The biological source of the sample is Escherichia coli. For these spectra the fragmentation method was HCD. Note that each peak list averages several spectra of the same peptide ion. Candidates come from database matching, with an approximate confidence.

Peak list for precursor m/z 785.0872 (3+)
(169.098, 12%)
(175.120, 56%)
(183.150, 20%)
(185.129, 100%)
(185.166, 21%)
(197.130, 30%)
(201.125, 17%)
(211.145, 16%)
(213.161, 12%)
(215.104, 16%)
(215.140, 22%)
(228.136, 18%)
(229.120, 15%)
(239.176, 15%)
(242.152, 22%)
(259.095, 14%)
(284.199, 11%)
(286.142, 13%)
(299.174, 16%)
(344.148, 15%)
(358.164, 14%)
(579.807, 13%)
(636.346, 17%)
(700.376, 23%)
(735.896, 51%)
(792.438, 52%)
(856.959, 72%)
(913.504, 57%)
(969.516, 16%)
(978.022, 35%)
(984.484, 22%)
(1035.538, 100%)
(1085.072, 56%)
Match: ALVDELELAQLSANNRQELAR
Probability: 99%
Theoretical neutral mass: 2352.2397 Da
Bond coverage: 11 of 20
Residues whose order the peaks leave open: A1-L2, S12-A20
Fragment assignments:
- y1, 175.12
- y10²⁺, 579.81
- y11²⁺, 636.35
- y12²⁺, 700.38
- y13²⁺, 735.90
- y14²⁺, 792.44
- y15²⁺, 856.96
- y16²⁺, 913.50
- y17²⁺, 978.02
- y18²⁺, 1035.54
- y19²⁺, 1085.07
- b2, 185.13
- b3, 284.20
- y17-NH3²⁺, 969.52
- int LV-CO, 185.17
- int LS, 201.13
- int LV, 213.16
- int VD, 215.10
- int QL, 242.15
- int VDE, 344.15
- int DEL, 358.16